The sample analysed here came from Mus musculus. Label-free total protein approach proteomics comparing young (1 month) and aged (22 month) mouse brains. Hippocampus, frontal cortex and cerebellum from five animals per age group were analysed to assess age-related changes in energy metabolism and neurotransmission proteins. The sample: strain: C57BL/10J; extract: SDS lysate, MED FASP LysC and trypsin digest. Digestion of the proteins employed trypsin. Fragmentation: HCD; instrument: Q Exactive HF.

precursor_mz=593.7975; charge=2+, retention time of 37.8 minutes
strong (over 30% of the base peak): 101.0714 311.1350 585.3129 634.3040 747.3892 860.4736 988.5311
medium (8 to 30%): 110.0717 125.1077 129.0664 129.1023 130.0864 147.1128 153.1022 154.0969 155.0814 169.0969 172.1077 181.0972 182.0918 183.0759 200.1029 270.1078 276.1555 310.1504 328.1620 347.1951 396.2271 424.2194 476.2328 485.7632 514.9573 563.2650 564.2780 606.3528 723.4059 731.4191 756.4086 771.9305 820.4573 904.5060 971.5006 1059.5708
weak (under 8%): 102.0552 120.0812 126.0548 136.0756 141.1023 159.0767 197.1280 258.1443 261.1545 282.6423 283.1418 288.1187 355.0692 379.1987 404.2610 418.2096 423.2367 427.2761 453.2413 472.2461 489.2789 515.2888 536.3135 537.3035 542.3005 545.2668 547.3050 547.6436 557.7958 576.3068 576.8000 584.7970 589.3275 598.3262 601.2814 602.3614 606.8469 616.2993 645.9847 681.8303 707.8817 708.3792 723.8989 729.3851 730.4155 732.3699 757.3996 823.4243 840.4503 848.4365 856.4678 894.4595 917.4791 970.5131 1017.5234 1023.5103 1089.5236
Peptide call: PGDWELEGRK
Est. probability: 0.85
Close rivals: none close
Elemental formula: C52H79N15O17
Calculated mass: 1185.5778 Da
Matched intensity: 11%
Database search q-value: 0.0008
Organism: Mus musculus
Precursor neutral mass: 1185.580 Da
Order taken from the database: W4-E5, E7-R9
Identified fragments:
- imm(E), 102.0552
- y1-H2O, 129.1023
- y1-NH3, 130.0864
- y1, 147.1128
- b2, 155.0814
- b3, 270.1078
- y4-NH3, 472.2461
- y4, 489.2789
- y9++, 545.2668
- precursor-H2O++, 584.7970
- y5, 602.3614
- y7, 917.4791
- y9, 1089.5236